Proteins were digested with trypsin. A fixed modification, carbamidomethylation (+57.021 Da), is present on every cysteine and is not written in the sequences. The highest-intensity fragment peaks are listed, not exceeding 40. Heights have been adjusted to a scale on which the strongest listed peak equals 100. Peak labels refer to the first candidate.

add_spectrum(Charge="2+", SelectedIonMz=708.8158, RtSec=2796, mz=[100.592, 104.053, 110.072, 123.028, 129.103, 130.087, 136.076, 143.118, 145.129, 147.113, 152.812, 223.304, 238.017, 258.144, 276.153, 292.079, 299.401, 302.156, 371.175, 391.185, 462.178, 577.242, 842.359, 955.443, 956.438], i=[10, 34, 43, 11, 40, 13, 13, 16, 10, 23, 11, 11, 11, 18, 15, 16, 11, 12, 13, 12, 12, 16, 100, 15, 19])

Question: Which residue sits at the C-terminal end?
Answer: K, lysine.

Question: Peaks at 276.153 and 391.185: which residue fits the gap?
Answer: Measured gap 115.032 versus residue mass 115.027: a match to aspartate (D).

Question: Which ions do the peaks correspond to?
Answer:
imm(M)	104.053
imm(H)	110.072
y1-18	129.103
y1-17	130.087
a2	143.118
y1	147.113
y2-18	258.144
y2	276.153
MC internal	292.079
b3	302.156
y3	391.185
b4	462.178
y5	577.242
y8	842.359
y9	955.443

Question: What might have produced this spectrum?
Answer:
1) GLMCIGAHADDEK [0.99]

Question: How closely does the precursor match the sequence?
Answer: The calculated m/z comes out at 708.8159, for an error of -0.2 ppm.

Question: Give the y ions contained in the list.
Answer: y1, y2, y3, y5, y8 and y9.

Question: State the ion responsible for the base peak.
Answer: At m/z 842.359 the ion is y8, which denotes the last 8 residues (GAHADDEK), charge 1+.

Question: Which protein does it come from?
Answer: Pyridoxal phosphate homeostasis protein (F7218_05900, A0A7K1P0Z5, Helicobacter pylori), residues 160 to 172 (other genes whose proteins hold it: 13).